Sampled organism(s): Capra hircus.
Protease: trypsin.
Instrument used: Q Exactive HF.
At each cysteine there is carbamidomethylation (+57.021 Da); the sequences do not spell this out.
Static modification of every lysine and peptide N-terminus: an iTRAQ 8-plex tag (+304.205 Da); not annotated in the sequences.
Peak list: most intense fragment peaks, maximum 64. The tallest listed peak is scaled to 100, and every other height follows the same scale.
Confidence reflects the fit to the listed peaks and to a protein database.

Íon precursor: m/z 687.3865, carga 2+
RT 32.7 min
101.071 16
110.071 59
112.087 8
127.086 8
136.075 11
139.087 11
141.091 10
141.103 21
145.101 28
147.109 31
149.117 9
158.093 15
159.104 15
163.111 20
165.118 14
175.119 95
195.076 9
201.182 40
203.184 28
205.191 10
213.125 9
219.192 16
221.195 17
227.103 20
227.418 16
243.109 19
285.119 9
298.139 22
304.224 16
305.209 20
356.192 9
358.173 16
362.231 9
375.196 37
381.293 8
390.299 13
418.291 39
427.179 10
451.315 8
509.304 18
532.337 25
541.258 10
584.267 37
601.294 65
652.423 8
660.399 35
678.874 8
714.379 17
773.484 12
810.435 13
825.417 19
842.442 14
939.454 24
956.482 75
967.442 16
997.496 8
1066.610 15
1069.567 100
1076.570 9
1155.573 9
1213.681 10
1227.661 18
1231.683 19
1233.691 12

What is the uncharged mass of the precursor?
The neutral mass is 1372.758 Da, from (m/z − 1.00728) × 2.

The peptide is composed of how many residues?
9 residues in total.

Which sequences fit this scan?
INQLPEAER (prob. 99%)

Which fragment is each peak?
175.119 [y1], 375.196 [y3], 601.294 [y5], 714.379 [y6], 842.442 [y7], 956.482 [y8], 532.337 [b2], 660.399 [b3], 773.484 [b4], 158.093 [y1-NH3], 358.173 [y3-NH3], 584.267 [y5-NH3], 825.417 [y7-NH3], 939.454 [y8-NH3], 390.299 [a1], 678.874 [prec-NH3++], 298.139 [internal PEA], 356.192 [internal NQL], 101.071 [imm(Q)], 112.087 [imm(R-NH3)]

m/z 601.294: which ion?
m/z 601.294: y5, the last 5 residues (PEAER), charge 1+.

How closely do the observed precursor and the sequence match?
The computed m/z is 687.3881; the error is therefore -2.4 ppm.